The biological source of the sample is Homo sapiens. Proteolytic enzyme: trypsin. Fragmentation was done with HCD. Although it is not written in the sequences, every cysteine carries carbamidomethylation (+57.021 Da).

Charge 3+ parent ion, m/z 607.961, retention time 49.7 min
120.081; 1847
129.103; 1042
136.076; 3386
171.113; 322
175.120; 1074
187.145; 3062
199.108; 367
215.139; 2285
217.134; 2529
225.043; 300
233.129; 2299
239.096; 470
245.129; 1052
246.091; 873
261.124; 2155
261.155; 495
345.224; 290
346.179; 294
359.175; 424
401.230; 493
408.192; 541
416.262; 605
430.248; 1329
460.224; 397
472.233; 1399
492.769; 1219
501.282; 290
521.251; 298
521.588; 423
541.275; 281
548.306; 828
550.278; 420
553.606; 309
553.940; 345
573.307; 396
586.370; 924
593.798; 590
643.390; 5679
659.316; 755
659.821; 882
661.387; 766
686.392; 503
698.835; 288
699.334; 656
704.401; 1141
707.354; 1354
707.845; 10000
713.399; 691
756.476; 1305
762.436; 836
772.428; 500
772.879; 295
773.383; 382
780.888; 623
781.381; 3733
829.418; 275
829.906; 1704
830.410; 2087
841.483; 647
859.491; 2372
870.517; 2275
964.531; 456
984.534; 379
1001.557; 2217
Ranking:
1. YPFPMSN[+0.9840]RDYVYLR 99%
Modified residues: deamidation on N7
Share of listed intensity explained: 53%
From protein: Phosphatidylcholine transfer protein (PCTP, Q9UKL6)
Taxon: Homo sapiens
Observed mass: 1820.861 Da
Annotated peaks:
- 707.845: y11^2
- 781.381: y12^2
- 136.076: imm Y
- 217.134: internal-PF-CO
- 233.129: a2
- 261.124: b2
- 830.410: y13^2 isotope
- 120.081: imm F
- 829.906: y13^2
- 472.233: y11^3
- 492.769: y7^2
- 175.120: y1
- 245.129: internal-PF
- 659.821: y10^2 isotope
- 659.316: y10^2
- 713.399: y5
- 699.334: y11-NH3^2
- 593.798: y9^2
- 408.192: b3
- 521.588: y12^3 isotope
- 550.278: y8^2
- 984.534: y7
- 553.940: y13^3 isotope
- 553.606: y13^3
- 521.251: y12^3
- 698.835: y11-H2O^2
- 541.275: y8-H2O^2